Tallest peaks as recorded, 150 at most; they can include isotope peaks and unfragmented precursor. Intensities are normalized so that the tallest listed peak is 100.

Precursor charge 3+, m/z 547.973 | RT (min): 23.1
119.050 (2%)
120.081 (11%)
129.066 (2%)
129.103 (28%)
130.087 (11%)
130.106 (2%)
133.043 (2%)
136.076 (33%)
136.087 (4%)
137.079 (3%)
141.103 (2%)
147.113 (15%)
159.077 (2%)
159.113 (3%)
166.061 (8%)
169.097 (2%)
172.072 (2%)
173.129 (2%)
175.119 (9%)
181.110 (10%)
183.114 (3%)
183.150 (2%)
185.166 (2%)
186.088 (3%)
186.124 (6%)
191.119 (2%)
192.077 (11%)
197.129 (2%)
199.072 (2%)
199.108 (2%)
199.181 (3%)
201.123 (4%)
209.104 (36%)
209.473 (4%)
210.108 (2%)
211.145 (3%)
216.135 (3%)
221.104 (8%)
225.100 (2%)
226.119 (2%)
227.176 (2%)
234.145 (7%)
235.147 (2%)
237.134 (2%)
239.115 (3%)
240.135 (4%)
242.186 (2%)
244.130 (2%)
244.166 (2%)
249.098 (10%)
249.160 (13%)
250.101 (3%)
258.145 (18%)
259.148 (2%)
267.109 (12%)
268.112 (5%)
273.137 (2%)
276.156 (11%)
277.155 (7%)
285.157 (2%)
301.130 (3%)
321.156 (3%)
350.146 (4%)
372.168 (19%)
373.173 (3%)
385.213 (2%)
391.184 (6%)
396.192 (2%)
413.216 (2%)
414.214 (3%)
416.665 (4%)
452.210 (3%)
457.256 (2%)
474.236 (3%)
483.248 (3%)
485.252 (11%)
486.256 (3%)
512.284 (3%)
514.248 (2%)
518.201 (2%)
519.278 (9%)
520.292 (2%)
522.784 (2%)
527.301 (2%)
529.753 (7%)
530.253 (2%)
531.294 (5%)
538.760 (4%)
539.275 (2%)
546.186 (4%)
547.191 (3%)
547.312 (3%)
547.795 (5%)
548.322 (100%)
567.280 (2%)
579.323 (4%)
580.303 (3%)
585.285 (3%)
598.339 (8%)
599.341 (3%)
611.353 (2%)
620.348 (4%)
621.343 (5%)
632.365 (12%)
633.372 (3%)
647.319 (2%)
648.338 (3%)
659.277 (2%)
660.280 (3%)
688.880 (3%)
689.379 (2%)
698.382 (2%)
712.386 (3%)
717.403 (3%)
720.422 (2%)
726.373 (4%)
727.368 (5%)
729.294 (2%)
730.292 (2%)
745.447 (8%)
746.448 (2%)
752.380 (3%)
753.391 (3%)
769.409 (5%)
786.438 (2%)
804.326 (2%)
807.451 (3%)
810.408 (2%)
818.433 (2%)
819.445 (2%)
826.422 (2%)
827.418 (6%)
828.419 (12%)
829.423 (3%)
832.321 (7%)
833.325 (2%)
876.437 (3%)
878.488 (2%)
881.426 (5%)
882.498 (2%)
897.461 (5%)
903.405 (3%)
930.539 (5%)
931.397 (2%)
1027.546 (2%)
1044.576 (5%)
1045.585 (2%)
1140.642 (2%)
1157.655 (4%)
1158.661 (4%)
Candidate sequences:
#1 AHYILNGQILKDEK, 99%
Mods: none
Formula: C74H120N20O22
Monoisotopic mass: 1640.8886 Da
Share of listed intensity explained: 44%
Backbone bonds with an ion: 12 of 13
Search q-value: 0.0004
Neutral mass: 1640.897 Da
Ions assigned:
m/z 209.104: b2
m/z 136.076: imm Y
m/z 129.103: y1-H2O
m/z 372.168: b3
m/z 258.145: y2-H2O
m/z 147.113: y1
m/z 249.160: internal-YI-CO
m/z 632.365: y5
m/z 130.087: y1-NH3
m/z 485.252: b4
m/z 276.156: y2
m/z 181.110: a2
m/z 519.278: y4
m/z 745.447: y6
m/z 598.339: b5
m/z 277.155: internal-YI
m/z 391.184: y3
m/z 1044.576: y9
m/z 769.409: b7
m/z 897.461: b8
m/z 930.539: y8
m/z 1158.661: y10 13C
m/z 1157.655: y10
m/z 137.079: imm Y 13C
m/z 717.403: y12++
m/z 712.386: b6
m/z 199.181: internal-IL-CO
m/z 486.256: internal-LKDE
m/z 752.380: b7-NH3
m/z 373.173: y3-H2O
m/z 301.130: internal-HY
m/z 633.372: y5 13C
m/z 599.341: b5 13C
m/z 186.088: internal-GQ
m/z 216.135: internal-KD-CO
m/z 414.214: internal-HYI
m/z 130.106: y1-H2O 13C
m/z 172.072: internal-NG
m/z 1140.642: y10-NH3
m/z 746.448: y6 13C
m/z 244.130: internal-KD
m/z 1045.585: y9 13C
m/z 285.157: internal-LNG
m/z 413.216: internal-LNGQ
m/z 1027.546: y9-NH3
m/z 210.108: b2 13C
m/z 457.256: y8-NH3++
m/z 527.301: internal-HYIL
m/z 227.176: internal-IL
m/z 259.148: y2-H2O 13C
m/z 273.137: internal-HY-CO
m/z 242.186: internal-LK
m/z 522.784: y9++

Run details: Material from Ursus arctos arctos was analysed. Plasma proteomics of wild subadult Scandinavian brown bears sampled during hibernation (winter) and in the active state (summer). Paired winter and summer samples from the same bears allow identification of proteins linked to hibernation physiology. Sample conditions: material: blood plasma (EDTA); extract: 50K MWCO filter permeate. The digest was prepared with trypsin. How were the spectra acquired? On Q Exactive HF, using HCD.